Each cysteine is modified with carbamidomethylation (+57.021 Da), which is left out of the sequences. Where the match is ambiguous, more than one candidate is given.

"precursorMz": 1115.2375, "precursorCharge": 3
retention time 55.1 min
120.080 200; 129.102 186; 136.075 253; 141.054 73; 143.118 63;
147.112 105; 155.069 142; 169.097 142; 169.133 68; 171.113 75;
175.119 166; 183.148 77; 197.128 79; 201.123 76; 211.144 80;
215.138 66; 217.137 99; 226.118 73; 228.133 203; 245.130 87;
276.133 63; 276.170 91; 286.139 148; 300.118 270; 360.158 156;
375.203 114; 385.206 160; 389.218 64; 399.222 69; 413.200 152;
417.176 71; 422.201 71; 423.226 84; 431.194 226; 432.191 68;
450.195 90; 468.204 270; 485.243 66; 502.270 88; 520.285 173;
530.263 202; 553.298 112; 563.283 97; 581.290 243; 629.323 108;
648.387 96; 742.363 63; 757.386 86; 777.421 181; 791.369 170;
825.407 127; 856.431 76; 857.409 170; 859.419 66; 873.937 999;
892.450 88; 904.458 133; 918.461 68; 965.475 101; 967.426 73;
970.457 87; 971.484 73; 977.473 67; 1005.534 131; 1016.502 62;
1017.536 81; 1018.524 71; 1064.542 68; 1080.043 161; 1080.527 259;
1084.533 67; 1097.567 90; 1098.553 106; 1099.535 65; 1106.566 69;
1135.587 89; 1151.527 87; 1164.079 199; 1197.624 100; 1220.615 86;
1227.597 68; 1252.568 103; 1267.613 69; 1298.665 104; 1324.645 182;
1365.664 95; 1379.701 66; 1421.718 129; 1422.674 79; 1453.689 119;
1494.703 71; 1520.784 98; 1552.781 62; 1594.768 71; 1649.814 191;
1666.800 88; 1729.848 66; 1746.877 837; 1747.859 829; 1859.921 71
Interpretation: MLDAVVQFLPAPSDIPPVEGFDLDEKPTFR
Probability: 99%
Could also be: -
Elemental formula: C154H235N35O46S
Precursor mass error: +1.8 ppm
Bonds covered: 22 of 29
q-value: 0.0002
Measured neutral mass: 3342.691 Da
Order not fixed by the main ion series: M1-L2, P10-A11, P12-D14, F21-D22, P27-F29
What each peak is:
* 873.94 = y15++
* 1746.88 = y15
* 468.20 = int(PAPSD)
* 300.12 = int(PSD)
* 581.29 = int(PAPSDI)
* 431.19 = b4
* 228.13 = int(VQ)
* 530.26 = b5
* 120.08 = F immonium
* 1164.08 = y21++
* 1649.81 = y14
* 1324.65 = y11
* 777.42 = y6
* 520.29 = y4
* 175.12 = y1
* 1080.04 = y19++
* 385.21 = int(DAVV)
* 360.16 = b3
* 413.20 = int(PSDI)
* 286.14 = int(DAV)
* 169.10 = int(PA)
* 904.46 = b8
* 1005.53 = y8
* 825.41 = y14++
* 1453.69 = y12
* 375.20 = int(VQF)
* 629.32 = b6
* 217.14 = a2
* 648.39 = y5
* 1097.57 = b10-NH3
* 892.45 = y7
* 502.27 = y4-H2O
* 245.13 = b2
* 1220.62 = y22++
* 757.39 = b7
* 423.23 = int(DIPP)
* 1017.54 = b9
* 211.14 = int(LP)
* 197.13 = int(PV)
* 183.15 = int(LP-CO)
* 171.11 = int(AV)
* 1859.92 = y16
* 399.22 = int(LDAV)
* 1106.57 = y20-H2O++
* 1267.61 = y10
* 169.13 = int(PV-CO)
* 1729.85 = y15-NH3
* 389.22 = y6++
* 143.12 = int(AV-CO)
* 276.13 = int(QF)
* 1552.78 = y13

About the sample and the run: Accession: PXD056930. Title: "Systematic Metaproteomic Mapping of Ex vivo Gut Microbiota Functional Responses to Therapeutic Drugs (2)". Experimental condition: organism: human gut metagenome; material: feces (ex vivo cultured gut microbiota). The protease used was trypsin. Measured on Orbitrap Exploris 480 (HCD).